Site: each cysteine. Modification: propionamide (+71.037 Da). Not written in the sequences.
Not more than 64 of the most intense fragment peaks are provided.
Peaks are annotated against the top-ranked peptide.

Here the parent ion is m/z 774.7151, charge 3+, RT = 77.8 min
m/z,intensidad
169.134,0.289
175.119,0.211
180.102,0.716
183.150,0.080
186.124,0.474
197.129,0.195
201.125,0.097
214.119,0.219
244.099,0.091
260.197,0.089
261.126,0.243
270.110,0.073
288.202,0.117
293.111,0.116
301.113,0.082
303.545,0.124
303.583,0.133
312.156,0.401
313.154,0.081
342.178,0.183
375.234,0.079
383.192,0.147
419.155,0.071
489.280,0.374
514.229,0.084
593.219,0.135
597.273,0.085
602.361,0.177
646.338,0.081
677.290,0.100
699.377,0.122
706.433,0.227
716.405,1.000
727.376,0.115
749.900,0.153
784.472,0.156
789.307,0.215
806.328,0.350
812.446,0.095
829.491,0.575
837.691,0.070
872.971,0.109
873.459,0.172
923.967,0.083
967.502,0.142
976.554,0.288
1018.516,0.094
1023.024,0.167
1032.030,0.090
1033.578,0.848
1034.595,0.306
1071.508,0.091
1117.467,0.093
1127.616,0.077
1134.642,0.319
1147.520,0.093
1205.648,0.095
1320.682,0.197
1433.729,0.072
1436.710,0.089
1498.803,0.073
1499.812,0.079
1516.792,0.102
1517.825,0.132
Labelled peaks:
  169.134 PV-CO internal
  175.119 y1
  186.124 a2
  197.129 PV internal
  201.125 SL internal
  214.119 b2
  288.202 y2
  293.111 YE internal
  301.113 QGD internal
  312.156 PVD internal
  342.178 b3
  375.234 y3
  383.192 PVDA internal
  489.280 y4
  514.229 b5
  602.361 y5
  677.290 b6
  699.377 y6-NH3
  716.405 y6
  749.900 y14-H2O 2+
  789.307 b7-NH3
  806.328 b7
  829.491 y7
  976.554 y8
  1033.578 y9
  1117.467 b10
  1134.642 y10
  1205.648 y11
  1320.682 y12
  1498.803 y14-H2O
  1499.812 y14-NH3
  1516.792 y14
Rank 1: NVQGDYEPVDATGFININSLR, probability 99%
Modifications: none | Molecular formula: C101H156N28O35 | Calculated mass: 2321.1288 Da | Intensity explained: 64% | Protein: Argininosuccinate synthase (ASS1, P14568) | Protein's organism: Bos taurus | Observed mass: 2321.123 Da | Termini: one end was not made by the enzyme

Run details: In terms of species, the sample is from Bos taurus. Protease: trypsin. Source instrument: Q Exactive HF.